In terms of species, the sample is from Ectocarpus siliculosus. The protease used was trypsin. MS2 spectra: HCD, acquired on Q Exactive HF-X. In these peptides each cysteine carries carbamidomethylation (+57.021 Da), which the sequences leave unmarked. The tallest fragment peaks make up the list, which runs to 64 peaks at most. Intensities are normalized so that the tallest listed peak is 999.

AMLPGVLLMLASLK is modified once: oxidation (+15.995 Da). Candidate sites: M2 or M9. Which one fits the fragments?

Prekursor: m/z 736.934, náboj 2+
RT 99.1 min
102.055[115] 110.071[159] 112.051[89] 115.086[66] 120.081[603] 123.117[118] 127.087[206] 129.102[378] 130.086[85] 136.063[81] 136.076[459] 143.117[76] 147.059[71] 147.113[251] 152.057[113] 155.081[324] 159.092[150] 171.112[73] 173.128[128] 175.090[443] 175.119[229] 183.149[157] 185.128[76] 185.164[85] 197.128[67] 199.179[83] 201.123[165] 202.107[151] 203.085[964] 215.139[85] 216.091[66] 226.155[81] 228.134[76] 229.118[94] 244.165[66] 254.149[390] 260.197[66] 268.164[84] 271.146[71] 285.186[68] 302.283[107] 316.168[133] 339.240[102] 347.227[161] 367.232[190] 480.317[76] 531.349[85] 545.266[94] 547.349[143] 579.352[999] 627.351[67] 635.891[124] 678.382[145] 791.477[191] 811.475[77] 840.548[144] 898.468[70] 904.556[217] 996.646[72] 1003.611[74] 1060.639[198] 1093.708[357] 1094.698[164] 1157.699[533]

A modification at M9 accounts for b2 at 203.085, y11++ at 579.352 and y11 at 1157.699, whereas one at M2 does not. It is on M9, making the peptide AMLPGVLLM[Oxidation]LASLK.

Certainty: 99%
Fragment matches: 147.11: y1; 260.20: y2; 347.23: y3; 531.35: y5; 678.38: y6; 791.48: y7; 904.56: y8; 1003.61: y9; 1060.64: y10; 1157.70: y11; 579.35: y11++; 635.89: y12++; 203.09: b2; 316.17: b3; 129.10: y1-H2O; 130.09: y1-NH3; 840.55: y8-CH4SO; 996.65: y10-CH4SO; 547.35: y11-CH4SO++; 175.09: a2; 127.09: int(PG-CO); 155.08: int(PG); 173.13: int(SL-CO); 185.13: int(LA); 201.12: int(SL); 254.15: int(PGV); 268.16: int(LPG); 367.23: int(LPGV); 480.32: int(PGVLL); 627.35: int(PGVLLM[Oxidation])